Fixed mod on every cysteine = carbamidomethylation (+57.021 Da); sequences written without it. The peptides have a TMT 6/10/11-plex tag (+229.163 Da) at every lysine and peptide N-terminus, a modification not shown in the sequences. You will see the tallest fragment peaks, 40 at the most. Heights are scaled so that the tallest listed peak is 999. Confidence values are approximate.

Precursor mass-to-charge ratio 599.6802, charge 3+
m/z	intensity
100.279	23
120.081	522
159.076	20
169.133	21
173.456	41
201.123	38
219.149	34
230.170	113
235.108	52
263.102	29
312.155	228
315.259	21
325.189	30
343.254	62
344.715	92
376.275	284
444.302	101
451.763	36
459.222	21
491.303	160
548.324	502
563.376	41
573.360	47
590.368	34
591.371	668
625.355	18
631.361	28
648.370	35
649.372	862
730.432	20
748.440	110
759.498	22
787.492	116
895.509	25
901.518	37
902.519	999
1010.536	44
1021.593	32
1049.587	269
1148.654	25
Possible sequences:
1. ITFPVDFVTGDK, 0.99
Chemical formula: C79[13C]8H135N15[15N]2O23
Matched intensity: 94%
Bond coverage: 10 of 11
Organism: Homo sapiens
Measured neutral mass: 1796.019 Da
Residues the ladder does not order: P4-V5
Matched peaks: b6 = 902.519, y4 = 649.372, b3 = 591.371, F immonium = 120.081, y3 = 548.324, y1 = 376.275, b7 = 1049.587, int. PVD = 312.155, y2 = 491.303, b5 = 787.492, whole tag = 230.170, y5 = 748.440, b2 = 444.302, b1 = 343.254, int. DF-CO = 235.108, b3-H2O = 573.360, y7 = 1010.536, a3 = 563.376, int. VT = 201.123, a7 = 1021.593, y4²⁺ = 325.189, int. DF = 263.102, y4-H2O = 631.361, b8 = 1148.654, y6 = 895.509, a5 = 759.498, a1 = 315.259, int. FPVD = 459.222, y5-H2O = 730.432, int. TG = 159.076

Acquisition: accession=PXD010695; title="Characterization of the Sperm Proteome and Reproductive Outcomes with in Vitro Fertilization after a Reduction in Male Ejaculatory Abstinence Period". The analysed material came from Homo sapiens. Proteins were cut into peptides with trypsin. Acquisition details: instrument Orbitrap Fusion, fragmentation HCD.